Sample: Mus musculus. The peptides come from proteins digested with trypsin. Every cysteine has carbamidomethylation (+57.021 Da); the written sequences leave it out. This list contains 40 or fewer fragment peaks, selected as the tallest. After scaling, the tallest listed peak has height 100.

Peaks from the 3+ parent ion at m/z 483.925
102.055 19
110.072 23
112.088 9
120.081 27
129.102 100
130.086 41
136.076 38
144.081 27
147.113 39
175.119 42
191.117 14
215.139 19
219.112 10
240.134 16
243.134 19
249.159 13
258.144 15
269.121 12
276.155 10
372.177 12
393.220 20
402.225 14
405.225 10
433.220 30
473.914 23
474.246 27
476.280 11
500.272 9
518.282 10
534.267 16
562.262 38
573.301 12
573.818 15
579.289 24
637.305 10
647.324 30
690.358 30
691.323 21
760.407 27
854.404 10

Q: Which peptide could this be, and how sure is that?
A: RFEEKLEELEK [99%]

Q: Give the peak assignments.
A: y1 = 147.113, y2 = 276.155, y4 = 518.282, y5 = 647.324, y6 = 760.407, b3 = 433.220, b4 = 562.262, b5 = 690.358, b6++ = 402.225, y1-H2O = 129.102, y1-NH3 = 130.086, y2-H2O = 258.144, y4-H2O = 500.272, b2-NH3++ = 144.081, b6-H2O++ = 393.220, a3 = 405.225, a4 = 534.267, int(LE-CO) = 215.139, int(LE) = 243.134, int(LEE) = 372.177, imm. E = 102.055, imm. R-NH3 = 112.088, imm. F = 120.081

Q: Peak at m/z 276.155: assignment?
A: Ion y2 is the peak at m/z 276.155: the last 2 residues (EK), charge 1+.

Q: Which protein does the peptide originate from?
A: Antiviral innate immune response receptor RIG-I (Rigi, Q6Q899), residues 590 to 600.